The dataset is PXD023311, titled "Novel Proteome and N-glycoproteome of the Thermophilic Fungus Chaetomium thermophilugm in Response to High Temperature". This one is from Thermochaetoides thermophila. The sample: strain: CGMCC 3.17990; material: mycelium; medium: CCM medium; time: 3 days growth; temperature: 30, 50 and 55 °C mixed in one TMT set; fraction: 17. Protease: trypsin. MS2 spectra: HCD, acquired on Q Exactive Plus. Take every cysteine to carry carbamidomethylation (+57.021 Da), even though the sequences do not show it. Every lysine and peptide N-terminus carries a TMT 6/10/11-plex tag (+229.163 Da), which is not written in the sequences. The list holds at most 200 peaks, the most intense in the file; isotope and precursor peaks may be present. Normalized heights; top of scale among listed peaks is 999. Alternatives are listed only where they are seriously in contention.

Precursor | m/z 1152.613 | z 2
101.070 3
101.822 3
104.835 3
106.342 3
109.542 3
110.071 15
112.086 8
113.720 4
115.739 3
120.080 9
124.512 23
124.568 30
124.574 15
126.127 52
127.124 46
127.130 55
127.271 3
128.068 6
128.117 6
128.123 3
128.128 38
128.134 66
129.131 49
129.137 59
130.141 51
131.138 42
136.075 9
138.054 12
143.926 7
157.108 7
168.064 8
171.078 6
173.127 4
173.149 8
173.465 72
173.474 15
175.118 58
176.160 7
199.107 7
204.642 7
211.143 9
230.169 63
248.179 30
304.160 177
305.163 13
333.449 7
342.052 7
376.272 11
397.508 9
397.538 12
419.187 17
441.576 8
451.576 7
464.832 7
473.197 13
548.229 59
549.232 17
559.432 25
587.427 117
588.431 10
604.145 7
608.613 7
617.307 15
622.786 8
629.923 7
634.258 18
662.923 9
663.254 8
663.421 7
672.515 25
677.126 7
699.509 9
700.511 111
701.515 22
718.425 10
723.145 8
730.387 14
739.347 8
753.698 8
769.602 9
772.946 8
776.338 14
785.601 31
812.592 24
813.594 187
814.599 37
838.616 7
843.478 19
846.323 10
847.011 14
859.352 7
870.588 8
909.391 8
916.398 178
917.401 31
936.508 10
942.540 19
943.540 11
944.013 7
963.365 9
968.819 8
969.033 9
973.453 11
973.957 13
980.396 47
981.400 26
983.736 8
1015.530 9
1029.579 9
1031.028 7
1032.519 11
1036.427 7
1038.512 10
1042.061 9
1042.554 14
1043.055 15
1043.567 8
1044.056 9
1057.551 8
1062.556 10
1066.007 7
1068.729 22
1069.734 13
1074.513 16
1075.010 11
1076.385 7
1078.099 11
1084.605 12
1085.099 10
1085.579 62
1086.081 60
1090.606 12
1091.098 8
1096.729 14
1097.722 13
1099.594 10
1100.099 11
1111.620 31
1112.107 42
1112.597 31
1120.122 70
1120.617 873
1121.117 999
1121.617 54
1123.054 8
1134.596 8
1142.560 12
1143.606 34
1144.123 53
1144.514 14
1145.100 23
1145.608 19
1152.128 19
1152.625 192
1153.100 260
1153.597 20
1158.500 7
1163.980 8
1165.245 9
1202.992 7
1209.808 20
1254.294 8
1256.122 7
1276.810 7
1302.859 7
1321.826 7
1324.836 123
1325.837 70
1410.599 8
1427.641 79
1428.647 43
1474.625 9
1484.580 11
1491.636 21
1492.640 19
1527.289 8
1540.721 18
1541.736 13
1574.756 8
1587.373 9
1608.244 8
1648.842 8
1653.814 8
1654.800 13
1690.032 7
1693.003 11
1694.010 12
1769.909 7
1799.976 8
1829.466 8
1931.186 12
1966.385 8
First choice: KLLPWLDGM(+15.99)LDEDER
Estimated confidence: very strong
Could also be: n/a
Molecular formula: C97[13C]8H168N22[15N]2O31S | Bonds covered: 12 of 14 | Residues the ladder does not order: P4-W5, G8-M9
Annotation: precursor-CH4SO^2+ isotope at 1121.12, precursor-CH4SO^2+ at 1120.62, b3 at 813.59, y8-CH4SO at 916.40, y2 at 304.16, b7 at 1324.84, b1 at 587.43, b2 at 700.51, y12-CH4SO at 1427.64, b7 isotope at 1325.84, tag reporter at 128.13, cleaved tag at 230.17, y4 at 548.23, tag reporter at 129.14, y1 at 175.12, tag reporter at 127.13, precursor-CH4SO^2+ 2nd isotope at 1121.62, tag reporter at 126.13, tag reporter at 130.14, tag reporter at 129.13, y8 at 980.40, tag reporter at 127.12, y12-CH4SO isotope at 1428.65, tag reporter at 131.14, tag reporter at 128.13, b3 isotope at 814.60, precursor-H2O^2+ at 1143.61, a3 at 785.60, y8-CH4SO isotope at 917.40, y8 isotope at 981.40, a1 at 559.43, a2 at 672.52, a5 at 1068.73, b2 isotope at 701.52, y12 at 1491.64, b6 at 1209.81, y12 isotope at 1492.64, y13-CH4SO at 1540.72, y3 at 419.19, y4 isotope at 549.23, y10-CH4SO at 1144.51, y6 at 776.34, b5 at 1096.73, y2 isotope at 305.16, a5 isotope at 1069.73, y13-CH4SO isotope at 1541.74, b11-CH4SO isotope at 1694.01, b11-CH4SO at 1693.00, b1 isotope at 588.43, y8-NH3 at 963.37, b7^2+ at 662.92, y14-CH4SO at 1653.81, y5 at 663.25, R-NH3 immonium at 112.09, b7^2+ isotope at 663.42, y1-H2O at 157.11, tag reporter at 128.12